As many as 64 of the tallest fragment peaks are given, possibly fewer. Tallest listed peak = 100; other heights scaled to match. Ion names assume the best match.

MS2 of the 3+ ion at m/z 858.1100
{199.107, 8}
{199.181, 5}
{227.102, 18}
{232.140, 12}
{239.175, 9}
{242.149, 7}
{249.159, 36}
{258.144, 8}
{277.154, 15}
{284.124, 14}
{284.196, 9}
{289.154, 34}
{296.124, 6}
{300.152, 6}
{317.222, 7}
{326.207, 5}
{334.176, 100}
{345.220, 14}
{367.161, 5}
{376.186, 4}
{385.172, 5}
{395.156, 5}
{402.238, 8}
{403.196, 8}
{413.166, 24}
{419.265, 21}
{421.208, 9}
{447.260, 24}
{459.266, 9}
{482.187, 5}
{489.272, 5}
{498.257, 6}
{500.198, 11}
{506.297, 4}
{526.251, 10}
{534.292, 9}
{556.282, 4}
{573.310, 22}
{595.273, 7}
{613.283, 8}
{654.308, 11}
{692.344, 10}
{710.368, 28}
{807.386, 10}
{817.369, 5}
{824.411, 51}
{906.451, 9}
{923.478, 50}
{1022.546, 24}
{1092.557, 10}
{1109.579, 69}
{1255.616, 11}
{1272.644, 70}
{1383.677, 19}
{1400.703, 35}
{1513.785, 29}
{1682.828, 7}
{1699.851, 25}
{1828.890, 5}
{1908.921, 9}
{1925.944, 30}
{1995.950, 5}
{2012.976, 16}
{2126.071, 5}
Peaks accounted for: y2+ +GR = 232.140 | y3+ +I = 345.220 | y4+ +N = 459.266 | y5+ +N = 573.310 | y6+ +H = 710.368 | y7+ +N = 824.411 | y8+ +V = 923.478 | y9+ +V = 1022.546 | y10+ +S = 1109.579 | y11+ +Y = 1272.644 | y12+ +Q = 1400.703 | y13+ +L = 1513.785 | y15+ +GE = 1699.851 | y16+ +E = 1828.890 | y17+ +P = 1925.944 | y18+ +S = 2012.976 | y19+ +I = 2126.071 | b3+ +GLY = 334.176 | b4+ +I = 447.260 | y5-NH3+ = 556.282 | y7-NH3+ = 807.386 | y8-NH3+ = 906.451 | y10-NH3+ = 1092.557 | y11-NH3+ = 1255.616 | y12-NH3+ = 1383.677 | y12-NH3++ = 692.344 | y15-NH3+ = 1682.828 | y17-NH3+ = 1908.921 | y18-NH3+ = 1995.950 | a4+ = 419.265 | PE-CO internal = 199.107 | PE internal = 227.102 | LQ internal = 242.149 | LY-CO internal = 249.159 | LY internal = 277.154 | PEG internal = 284.124 | GEL internal = 300.152 | PEGE internal = 413.166 | PEGEL internal = 526.251 | PEGELQ internal = 654.308
Plausible peptides:
* GLYIISPEGELQYSVVNHNNIGR | 0.99
Matched intensity: 82%
Bonds covered: 18 of 22
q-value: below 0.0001
Protein match: Uncharacterized protein (BG04_3628, A0A0B6AL41)
Protein's organism: Priestia megaterium
Neutral mass: 2571.308 Da

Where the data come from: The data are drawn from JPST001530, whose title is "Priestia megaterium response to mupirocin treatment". Sample origin: Priestia megaterium NBRC 15308 = ATCC 14581. Sample details: strain: NBRC 15308 (ATCC 14581). Enzyme: trypsin. Acquisition was done on Q Exactive.